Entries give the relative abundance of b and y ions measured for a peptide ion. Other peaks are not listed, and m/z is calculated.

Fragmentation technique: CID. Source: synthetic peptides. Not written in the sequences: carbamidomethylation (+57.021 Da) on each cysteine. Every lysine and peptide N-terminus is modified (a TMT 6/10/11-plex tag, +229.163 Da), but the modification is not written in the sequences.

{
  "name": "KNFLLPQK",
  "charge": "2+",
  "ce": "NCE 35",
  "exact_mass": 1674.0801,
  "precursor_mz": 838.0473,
  "peak_mz": [376.2757, 481.3154, 504.3343, 537.8574, 586.3838, 587.4281, 601.3871, 650.4131, 701.4710, 714.4711, 827.5552, 848.5394, 961.6235, 974.6236, 1074.7075, 1088.6665, 1299.8190],
  "relInt": [17, 3, 3, 4, 2, 11, 100, 2, 8, 17, 4, 9, 32, 5, 85, 11, 10],
  "ann": ["y1+", "b4++", "y2+", "b5++", "b6++", "b1+", "y3+", "b7++", "b2+", "y4+", "y5+", "b3+", "b4+", "y6+", "b5+", "y7+", "b7+"]
}

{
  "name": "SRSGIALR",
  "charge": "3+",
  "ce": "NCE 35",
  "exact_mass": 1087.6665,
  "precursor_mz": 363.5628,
  "peak_mz": [175.1190, 180.1237, 237.1553, 265.1765, 280.6713, 288.2030, 308.6925, 309.1821, 317.2022, 359.2401, 386.7430, 401.2426, 457.7847, 472.3242, 473.3033, 529.3456, 616.3777, 617.3568, 730.4409, 801.4780],
  "relInt": [60, 2, 40, 4, 13, 17, 8, 8, 9, 40, 20, 100, 81, 17, 8, 15, 15, 4, 1, 8],
  "ann": ["y1+", "y3++", "b2++", "y5++", "b3++", "y2+", "y6++", "b4++", "b1+", "y3+", "y7++", "b6++", "b7++", "y4+", "b2+", "y5+", "y6+", "b4+", "b5+", "b6+"]
}

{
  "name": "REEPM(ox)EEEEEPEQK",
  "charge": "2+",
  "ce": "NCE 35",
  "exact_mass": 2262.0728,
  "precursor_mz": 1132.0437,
  "peak_mz": [504.3343, 644.3565, 730.4297, 859.4723, 988.5148, 1246.6001, 1533.6576, 1619.7308],
  "relInt": [29, 29, 100, 29, 14, 14, 29, 14],
  "ann": ["y2+", "b3+", "y4+", "y5+", "y6+", "y8+", "b10+", "y11+"]
}

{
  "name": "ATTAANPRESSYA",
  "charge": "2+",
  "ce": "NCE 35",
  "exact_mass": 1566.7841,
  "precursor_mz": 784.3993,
  "peak_mz": [253.1183, 301.2073, 402.2550, 497.7331, 503.3027, 506.7905, 556.2249, 571.3118, 574.3398, 583.7755, 614.8278, 634.2993, 645.3769, 658.3438, 712.3260, 739.8755, 759.4199, 809.3788, 856.4726, 923.4218, 994.4589, 1012.5737, 1065.4960, 1166.5437, 1228.6483, 1267.5913],
  "relInt": [2, 19, 14, 3, 18, 23, 8, 14, 28, 2, 7, 1, 38, 20, 4, 52, 100, 42, 3, 19, 29, 1, 28, 30, 1, 46],
  "ann": ["y2+", "b1+", "b2+", "y9++", "b3+", "b8++", "y5+", "b9++", "b4+", "y11++", "b10++", "y12++", "b5+", "b11++", "y6+", "b12++", "b6+", "y7+", "b7+", "y8+", "y9+", "b8+", "y10+", "y11+", "b10+", "y12+"]
}

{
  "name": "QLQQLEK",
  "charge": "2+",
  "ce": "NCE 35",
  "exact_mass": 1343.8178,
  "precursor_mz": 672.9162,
  "peak_mz": [358.2288, 373.7341, 376.2757, 471.3128, 505.3183, 599.3714, 618.4024, 727.4300, 746.4610, 840.5141, 874.5195, 969.5566, 987.6036],
  "relInt": [61, 3, 92, 39, 42, 44, 42, 36, 47, 33, 53, 56, 100],
  "ann": ["b1+", "y4++", "y1+", "b2+", "y2+", "b3+", "y3+", "b4+", "y4+", "b5+", "y5+", "b6+", "y6+"]
}